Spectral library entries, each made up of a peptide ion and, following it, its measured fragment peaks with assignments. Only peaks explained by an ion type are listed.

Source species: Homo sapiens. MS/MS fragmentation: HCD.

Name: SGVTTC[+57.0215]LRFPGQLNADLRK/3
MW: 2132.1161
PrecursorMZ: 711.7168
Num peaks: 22
201.123 7 int. VT
244.130 11 b3
327.167 4 b4-H2O
345.177 8 b4
416.297 26 y3
531.326 4 y4
556.313 7 y10(2+)
602.365 4 y5
630.671 13 y16(3+)
707.901 11 y12(2+)
716.408 20 y6
764.441 13 y13(2+)
829.498 10 y7
835.940 5 y14-NH3(2+)
844.456 33 y14(2+)
875.440 5 b8
886.461 8 y15-NH3(2+)
894.980 50 y15(2+)
937.002 11 y16-NH3(2+)
945.502 100 y16(2+)
1022.510 10 b9
1111.620 6 y10
Estimated confidence: 99%

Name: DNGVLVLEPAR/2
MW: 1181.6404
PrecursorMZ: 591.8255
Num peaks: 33
141.102 2 int. PA-CO
169.096 3 int. PA
172.071 2 int. NG
175.118 16 y1
185.164 7 int. VL-CO
202.081 2 a2
212.066 11 b2-H2O
213.050 7 b2-NH3
213.159 6 int. VL
230.076 48 b2
269.087 28 b3-H2O
270.180 3 int. GVL
271.139 8 int. NGV
287.097 68 b3
325.197 3 y3-H2O
326.181 19 y3-NH3
343.207 60 y3
358.171 12 a4
368.155 8 b4-H2O
369.138 13 b4-NH3
386.166 12 b4
454.235 12 y4-H2O
471.251 2 a5
472.250 25 y4
481.239 3 b5-H2O
482.225 11 b5-NH3
499.249 4 b5
581.294 3 b6-NH3
585.333 69 y5
684.401 66 y6
797.485 100 y7
896.557 5 y8
953.573 8 y9
Estimated confidence: 99%